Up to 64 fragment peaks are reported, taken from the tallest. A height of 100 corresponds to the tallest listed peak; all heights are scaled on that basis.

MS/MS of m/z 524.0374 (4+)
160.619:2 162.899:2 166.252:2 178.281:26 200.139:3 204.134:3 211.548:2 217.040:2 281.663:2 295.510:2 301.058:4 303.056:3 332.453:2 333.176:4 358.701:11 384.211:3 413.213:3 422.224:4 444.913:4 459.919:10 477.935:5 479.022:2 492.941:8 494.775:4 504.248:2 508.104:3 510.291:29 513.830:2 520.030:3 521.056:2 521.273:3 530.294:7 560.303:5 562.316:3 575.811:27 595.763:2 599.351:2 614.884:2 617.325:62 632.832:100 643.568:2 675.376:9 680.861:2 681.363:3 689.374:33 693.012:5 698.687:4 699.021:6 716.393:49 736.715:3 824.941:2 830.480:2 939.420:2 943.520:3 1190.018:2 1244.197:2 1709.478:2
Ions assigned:
| m/z | ion |
|---|---|
| 204.134 | y2 |
| 333.176 | y3 |
| 358.701 | y7^2 |
| 384.211 | b10^3 |
| 422.224 | b11^3 |
| 459.919 | b12^3 |
| 492.941 | b13^3 |
| 510.291 | b9^2 |
| 560.303 | y5 |
| 575.811 | b10^2 |
| 617.325 | y6 |
| 632.832 | b11^2 |
| 680.861 | b12-NH3^2 |
| 681.363 | b12-NH3^2 isotope |
| 689.374 | b12^2 |
| 716.393 | y7 |
| 943.520 | y9 |
Sequence: RPRPNVAEVMNIVGNIEGK - very likely
Modifications: none
Monoisotopic mass: 2092.1211 Da
Matched intensity: 72%
Backbone bonds with an ion: 8 of 18
Neutral mass: 2092.120 Da

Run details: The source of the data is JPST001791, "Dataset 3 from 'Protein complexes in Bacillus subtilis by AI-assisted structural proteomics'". Sample: Bacillus subtilis subsp. subtilis str. 168. In-cell crosslinking mass spectrometry with the cleavable crosslinker DSSO was used to map protein-protein interactions in Bacillus subtilis. For this dataset the soluble proteome of crosslinked cells was separated by protein size exclusion chromatography into pools, each digested, with crosslinked peptides enriched and fractionated by cation exchange and peptide size exclusion chromatography before LC-MS; results were used to validate AlphaFold-Multimer models. Conditions of this sample: strain: 168; material: cells, soluble proteome; treatment: in-cell crosslinking with DSSO; extract: crosslinked peptides enriched by cation exchange and size exclusion chromatography. Proteins were proteolysed with trypsin. Spectrometer: Orbitrap Fusion Lumos.